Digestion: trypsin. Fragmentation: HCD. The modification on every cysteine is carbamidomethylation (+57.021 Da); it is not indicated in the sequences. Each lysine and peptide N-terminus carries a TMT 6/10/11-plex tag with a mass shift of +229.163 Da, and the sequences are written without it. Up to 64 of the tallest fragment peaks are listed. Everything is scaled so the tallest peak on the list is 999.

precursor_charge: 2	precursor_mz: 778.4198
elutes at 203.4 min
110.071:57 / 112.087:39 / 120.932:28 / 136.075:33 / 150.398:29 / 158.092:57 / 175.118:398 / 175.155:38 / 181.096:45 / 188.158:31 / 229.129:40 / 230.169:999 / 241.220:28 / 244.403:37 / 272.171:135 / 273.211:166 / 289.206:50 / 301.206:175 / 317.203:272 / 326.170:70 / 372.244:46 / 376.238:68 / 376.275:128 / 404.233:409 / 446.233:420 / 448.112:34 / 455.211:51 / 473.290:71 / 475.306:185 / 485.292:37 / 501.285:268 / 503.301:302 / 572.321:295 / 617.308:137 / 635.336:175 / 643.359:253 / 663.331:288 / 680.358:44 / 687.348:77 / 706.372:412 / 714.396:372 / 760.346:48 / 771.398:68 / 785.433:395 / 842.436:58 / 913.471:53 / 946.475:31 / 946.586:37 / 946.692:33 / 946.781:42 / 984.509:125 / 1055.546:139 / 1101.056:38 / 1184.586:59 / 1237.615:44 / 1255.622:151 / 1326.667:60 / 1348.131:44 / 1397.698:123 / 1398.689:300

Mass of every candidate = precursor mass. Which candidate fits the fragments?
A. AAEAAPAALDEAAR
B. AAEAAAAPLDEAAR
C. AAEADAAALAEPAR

Result: B, AAEAAAAPLDEAAR.

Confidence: confident
Assigned peaks:
175.118  y1 +R
446.233  y4 +EAA
771.398  y7 +PLD
842.436  y8 +A
913.471  y9 +A
984.509  y10 +A
1055.546  y11 +A
1184.586  y12 +E
1255.622  y13 +A
301.206  b1 +A
372.244  b2 +A
501.285  b3 +E
572.321  b4 +A
643.359  b5 +A
714.396  b6 +A
785.433  b7 +A
158.092  y1-NH3
229.129  y2-NH3
1237.615  y13-H2O
273.211  a1
473.290  a3
326.170  int PLD
455.211  int PLDE
112.087  Imm-R-NH3
230.169  tag ion